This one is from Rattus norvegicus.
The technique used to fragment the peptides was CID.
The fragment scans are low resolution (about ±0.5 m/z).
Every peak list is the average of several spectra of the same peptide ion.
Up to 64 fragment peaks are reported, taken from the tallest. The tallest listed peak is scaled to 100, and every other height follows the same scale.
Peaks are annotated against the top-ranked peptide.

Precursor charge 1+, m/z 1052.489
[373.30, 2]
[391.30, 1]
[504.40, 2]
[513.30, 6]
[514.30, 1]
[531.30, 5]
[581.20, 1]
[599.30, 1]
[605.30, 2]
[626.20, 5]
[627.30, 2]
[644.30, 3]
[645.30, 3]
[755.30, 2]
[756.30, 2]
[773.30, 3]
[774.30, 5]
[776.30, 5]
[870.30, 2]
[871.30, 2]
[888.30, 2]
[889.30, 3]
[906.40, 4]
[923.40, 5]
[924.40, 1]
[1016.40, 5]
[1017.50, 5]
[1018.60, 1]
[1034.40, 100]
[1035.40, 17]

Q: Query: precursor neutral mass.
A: 1051.482 Da = 1 × (m/z − 1.00728).

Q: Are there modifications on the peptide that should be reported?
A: Modifications to report: none.

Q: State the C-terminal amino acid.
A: The residue is lysine (K).

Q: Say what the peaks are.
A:
923.40	y8
531.30	b5-18
644.30	b6-18
773.30	b7-18
888.30	b8-18
1034.40	prec-18
924.40	y8 iso1

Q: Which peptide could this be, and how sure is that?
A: {"EFGNTLEDK": "99%"}